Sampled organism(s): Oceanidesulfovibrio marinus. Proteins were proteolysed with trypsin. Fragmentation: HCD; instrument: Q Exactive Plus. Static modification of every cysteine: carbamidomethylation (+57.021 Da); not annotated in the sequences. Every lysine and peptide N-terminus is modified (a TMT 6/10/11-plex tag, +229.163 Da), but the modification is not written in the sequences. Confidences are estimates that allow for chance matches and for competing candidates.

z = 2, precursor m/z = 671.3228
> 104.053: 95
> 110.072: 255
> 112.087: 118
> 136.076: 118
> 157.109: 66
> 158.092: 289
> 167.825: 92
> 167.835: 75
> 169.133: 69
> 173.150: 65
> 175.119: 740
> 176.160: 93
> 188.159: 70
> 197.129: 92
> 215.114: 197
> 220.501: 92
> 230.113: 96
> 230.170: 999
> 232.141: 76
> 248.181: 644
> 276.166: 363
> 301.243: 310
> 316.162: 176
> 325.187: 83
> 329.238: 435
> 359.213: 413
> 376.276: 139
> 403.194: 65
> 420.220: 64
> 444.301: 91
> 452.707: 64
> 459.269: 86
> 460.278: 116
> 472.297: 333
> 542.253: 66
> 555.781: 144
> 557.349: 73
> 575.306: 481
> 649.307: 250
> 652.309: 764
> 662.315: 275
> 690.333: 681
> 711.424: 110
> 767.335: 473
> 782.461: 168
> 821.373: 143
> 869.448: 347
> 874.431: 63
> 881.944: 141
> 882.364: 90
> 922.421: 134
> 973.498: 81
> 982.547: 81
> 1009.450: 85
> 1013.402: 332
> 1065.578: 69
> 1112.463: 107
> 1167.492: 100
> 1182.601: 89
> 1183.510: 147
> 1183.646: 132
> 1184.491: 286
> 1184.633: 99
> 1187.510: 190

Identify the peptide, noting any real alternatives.
VMDDMTSTGR
Certainty: very strong

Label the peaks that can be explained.
* 104.053 = M immonium
* 112.087 = R-NH3 immonium
* 157.109 = y1-H2O
* 158.092 = y1-NH3
* 175.119 = y1
* 215.114 = y2-NH3
* 230.170 = whole tag
* 232.141 = y2
* 301.243 = a1
* 316.162 = y3-NH3
* 329.238 = b1
* 403.194 = y4-NH3
* 420.220 = y4
* 460.278 = b2
* 575.306 = b3
* 652.309 = y6
* 662.315 = parent-H2O 2+
* 690.333 = b4
* 767.335 = y7
* 821.373 = b5
* 882.364 = y8
* 922.421 = b6
* 1009.450 = b7
* 1013.402 = y9
Likely also present: ELPAAAPGETR (2+), giving y2 276.166, b2 472.297, b5 711.424, b6 782.461, y9 869.448, b9 1065.578